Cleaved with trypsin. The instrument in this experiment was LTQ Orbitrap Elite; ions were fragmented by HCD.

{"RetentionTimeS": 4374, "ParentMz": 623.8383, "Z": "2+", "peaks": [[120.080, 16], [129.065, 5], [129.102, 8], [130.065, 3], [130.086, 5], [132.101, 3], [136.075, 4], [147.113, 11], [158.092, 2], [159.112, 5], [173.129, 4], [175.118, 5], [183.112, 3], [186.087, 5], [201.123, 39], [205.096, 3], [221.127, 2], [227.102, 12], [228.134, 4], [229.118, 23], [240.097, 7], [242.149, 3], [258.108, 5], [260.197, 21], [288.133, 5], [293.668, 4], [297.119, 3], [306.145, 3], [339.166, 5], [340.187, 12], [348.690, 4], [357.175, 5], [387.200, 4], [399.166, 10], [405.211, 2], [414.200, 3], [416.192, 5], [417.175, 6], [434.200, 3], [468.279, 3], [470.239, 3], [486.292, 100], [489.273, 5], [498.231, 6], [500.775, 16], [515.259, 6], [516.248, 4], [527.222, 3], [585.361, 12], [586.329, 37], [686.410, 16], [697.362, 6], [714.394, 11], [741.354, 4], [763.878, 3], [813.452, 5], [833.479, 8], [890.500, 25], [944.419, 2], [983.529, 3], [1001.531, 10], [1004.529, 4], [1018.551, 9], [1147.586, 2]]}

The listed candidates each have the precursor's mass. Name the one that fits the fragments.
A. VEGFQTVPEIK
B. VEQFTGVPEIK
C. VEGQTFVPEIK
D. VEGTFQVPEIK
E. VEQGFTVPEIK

E, which is VEQGFTVPEIK. In terms of matched b and y ions, the counts are 8 for A, 9 for B, 9 for C, 7 for D and 12 for E.

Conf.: 0.99
Peak assignments: 147.113 y1 | 260.197 y2 | 486.292 y4 | 585.361 y5 | 686.410 y6 | 833.479 y7 | 890.500 y8 | 1018.551 y9 | 1147.586 y10 | 229.118 b2 | 357.175 b3 | 414.200 b4 | 129.102 y1-H2O | 130.086 y1-NH3 | 468.279 y4-H2O | 1001.531 y9-NH3 | 500.775 y9-H2O++ | 339.166 b3-H2O | 201.123 a2 | 158.092 QG-CO internal | 186.087 QG internal | 205.096 GF internal | 227.102 PE internal | 240.097 EQ-H2O internal | 258.108 EQ internal | 288.133 GFT-H2O internal | 306.145 GFT internal | 340.187 PEI internal | 405.211 GFTV internal | 434.200 QGFT internal | 120.080 immonium F